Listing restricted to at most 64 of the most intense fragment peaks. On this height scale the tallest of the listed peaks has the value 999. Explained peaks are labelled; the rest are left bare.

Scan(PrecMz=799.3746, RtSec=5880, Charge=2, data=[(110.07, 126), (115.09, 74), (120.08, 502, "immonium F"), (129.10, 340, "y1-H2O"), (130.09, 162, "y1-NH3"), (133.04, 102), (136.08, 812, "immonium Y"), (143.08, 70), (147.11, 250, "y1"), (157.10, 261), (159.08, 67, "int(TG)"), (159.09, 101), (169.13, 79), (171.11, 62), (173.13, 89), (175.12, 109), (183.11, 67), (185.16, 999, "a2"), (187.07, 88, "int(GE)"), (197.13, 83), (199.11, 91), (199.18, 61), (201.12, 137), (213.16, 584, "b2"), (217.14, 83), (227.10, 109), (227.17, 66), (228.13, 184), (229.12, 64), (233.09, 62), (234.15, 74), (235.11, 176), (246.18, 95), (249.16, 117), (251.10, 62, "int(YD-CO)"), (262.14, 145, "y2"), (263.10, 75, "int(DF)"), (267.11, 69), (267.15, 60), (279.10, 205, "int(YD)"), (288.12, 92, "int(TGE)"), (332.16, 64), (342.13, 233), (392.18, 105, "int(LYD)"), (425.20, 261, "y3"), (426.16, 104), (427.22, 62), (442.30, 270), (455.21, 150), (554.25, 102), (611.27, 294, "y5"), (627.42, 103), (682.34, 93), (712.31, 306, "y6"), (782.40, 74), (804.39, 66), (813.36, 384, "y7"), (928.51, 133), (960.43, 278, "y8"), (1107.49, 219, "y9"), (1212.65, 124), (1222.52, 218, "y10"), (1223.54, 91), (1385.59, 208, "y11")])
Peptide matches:
  VLYDFFTTGEYDK - 99%
PTMs: none | Elemental formula: C76H104N14O24 | Calculated mass: 1596.7348 Da | Explained intensity: 61% | Stretches of unproven order: V1-L2, G9-E10

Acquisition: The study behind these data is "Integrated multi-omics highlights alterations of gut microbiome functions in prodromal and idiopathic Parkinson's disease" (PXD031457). Proteins were digested with trypsin. Analysis was carried out on Q Exactive HF.